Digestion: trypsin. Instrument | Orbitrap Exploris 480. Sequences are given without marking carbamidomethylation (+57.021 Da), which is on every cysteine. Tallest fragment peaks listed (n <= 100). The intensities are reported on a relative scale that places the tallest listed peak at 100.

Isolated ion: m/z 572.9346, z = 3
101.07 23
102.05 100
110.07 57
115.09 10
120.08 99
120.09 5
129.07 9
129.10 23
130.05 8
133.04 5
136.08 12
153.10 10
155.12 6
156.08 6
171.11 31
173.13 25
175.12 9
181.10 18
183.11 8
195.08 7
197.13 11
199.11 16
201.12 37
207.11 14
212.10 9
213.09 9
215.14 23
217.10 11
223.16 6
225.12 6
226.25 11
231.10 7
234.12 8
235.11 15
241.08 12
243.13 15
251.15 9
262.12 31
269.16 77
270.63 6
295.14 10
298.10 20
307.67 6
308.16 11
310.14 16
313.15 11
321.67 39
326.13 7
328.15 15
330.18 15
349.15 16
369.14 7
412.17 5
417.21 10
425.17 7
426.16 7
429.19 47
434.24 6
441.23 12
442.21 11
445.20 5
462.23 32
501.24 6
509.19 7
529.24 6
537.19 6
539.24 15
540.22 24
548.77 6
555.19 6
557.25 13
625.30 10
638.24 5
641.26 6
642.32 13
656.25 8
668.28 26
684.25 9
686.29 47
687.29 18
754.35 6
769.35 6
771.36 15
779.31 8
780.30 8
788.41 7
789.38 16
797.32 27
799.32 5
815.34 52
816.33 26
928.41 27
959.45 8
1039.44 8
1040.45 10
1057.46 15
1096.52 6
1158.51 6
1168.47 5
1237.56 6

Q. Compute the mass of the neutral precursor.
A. 1715.782 Da, the result of (m/z minus 1.00728) times 3.

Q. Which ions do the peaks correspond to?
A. y2 +HI = 269.16 | y3 +C = 429.19 | y4 +Q = 557.25 | y5 +E = 686.29 | y6 +E = 815.34 | y7 +L = 928.41 | y8 +Q[Deamidated] = 1057.46 | y9 +T = 1158.51 | b2 +LS = 201.12 | b4 +FN = 462.23 | b7 +PTQ[Deamidated] = 789.38 | y2-H2O = 251.15 | y4-H2O = 539.24 | y4-NH3 = 540.22 | y5-H2O = 668.28 | y6-H2O = 797.32 | y8-H2O = 1039.44 | y10-H2O = 1237.56 | b2-H2O = 183.11 | b3-H2O = 330.18 | b6-H2O = 642.32 | a2 = 173.13 | a4 = 434.24 | int(PT-CO) = 171.11 | int(PT-H2O) = 181.10 | int(PT) = 199.11 | int(SF-CO) = 207.11 | int(NP) = 212.10 | int(TQ[Deamidated]-H2O) = 213.09 | int(Q[Deamidated]L-CO) = 215.14 | int(SF-H2O) = 217.10 | int(TQ[Deamidated]) = 231.10 | int(FN-CO) = 234.12 | int(SF) = 235.11 | int(Q[Deamidated]L) = 243.13 | int(FN) = 262.12 | int(NPT-H2O) = 295.14 | int(CH) = 298.10 | int(PTQ[Deamidated]-H2O) = 310.14 | int(NPT) = 313.15 | int(PTQ[Deamidated]) = 328.15 | int(SFN) = 349.15 | int(QCH) = 426.16 | int(PTQ[Deamidated]L) = 441.23 | int(EQCH) = 555.19 | imm. Q = 101.07 | imm. E = 102.05 | imm. H = 110.07 | imm. F = 120.08 | imm. C(cam) = 133.04 | y8-H2O 13C = 1040.45

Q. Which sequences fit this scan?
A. LSFNPTQ[Deamidated]LEEQCHI 99%